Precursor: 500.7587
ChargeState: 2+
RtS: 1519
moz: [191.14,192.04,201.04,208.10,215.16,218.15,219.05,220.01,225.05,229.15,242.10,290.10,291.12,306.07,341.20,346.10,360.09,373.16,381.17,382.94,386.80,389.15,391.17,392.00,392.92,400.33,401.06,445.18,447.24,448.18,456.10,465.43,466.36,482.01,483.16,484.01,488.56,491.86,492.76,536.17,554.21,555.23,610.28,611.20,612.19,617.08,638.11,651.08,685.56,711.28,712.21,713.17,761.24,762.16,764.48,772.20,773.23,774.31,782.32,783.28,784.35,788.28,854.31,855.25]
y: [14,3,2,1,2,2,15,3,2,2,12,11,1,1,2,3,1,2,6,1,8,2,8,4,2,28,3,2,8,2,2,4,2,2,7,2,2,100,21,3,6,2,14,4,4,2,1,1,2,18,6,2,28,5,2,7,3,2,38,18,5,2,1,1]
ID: AFATYTQAK
Assignment confidence: 99%
PTMs: none
Formula: C46H69N11O14
Theoretical neutral mass: 999.5025 Da
Matched intensity: 54%
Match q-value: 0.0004
Residues whose order the peaks leave open: A1-F2, A8-K9
Ions assigned: precursor-H2O++ (491.86); y7 (782.32); y6 (711.28); b2 (219.05); y5 (610.28); a2 (191.14); b3 (290.10); b4 (391.17); y4 (447.24); y6 13C (712.21); b5 (554.21); y5 13C (611.20); y3 (346.10); b5-H2O (536.17); y2 (218.15); b4-H2O (373.16); y4 13C (448.18); b5 13C (555.23)

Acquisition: The protease used was trypsin. Frag. method: CID. Expect fragment mass errors of up to 0.5 m/z.